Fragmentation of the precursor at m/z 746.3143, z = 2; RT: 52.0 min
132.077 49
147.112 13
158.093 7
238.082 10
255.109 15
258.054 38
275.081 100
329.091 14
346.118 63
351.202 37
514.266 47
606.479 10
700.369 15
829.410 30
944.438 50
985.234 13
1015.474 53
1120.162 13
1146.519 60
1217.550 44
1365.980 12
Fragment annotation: {"y1": 147.112, "b2-NH3": 258.054, "b2": 275.081, "b3-NH3": 329.091, "b3": 346.118, "y3": 351.202, "y4": 514.266, "y6": 700.369, "y7": 829.410, "y8": 944.438, "y9": 1015.474, "y10": 1146.519, "y11": 1217.550}
Leading candidate: NC(+57.02)AMADESVYGFK (confident)
Modifications: carbamidomethylation on C2
Elemental formula: C63H94N16O22S2
Precursor error: -2.0 ppm
Matched intensity: 81%
Bonds covered: 9 of 12
Protein match: Titin (Ttn, A2ASS6)
Species: Mus musculus
Measured neutral mass: 1490.614 Da
Order taken from the database: N1-C2, S8-V9, G11-F12

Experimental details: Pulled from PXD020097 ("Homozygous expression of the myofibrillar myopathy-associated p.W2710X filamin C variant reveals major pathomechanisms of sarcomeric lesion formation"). Taxon: Mus musculus. Sample conditions: material: soleus muscle fiber sarcoplasm, laser-microdissected; extract: tryptic digest. The sample was digested using trypsin. Analysis was carried out on Q Exactive.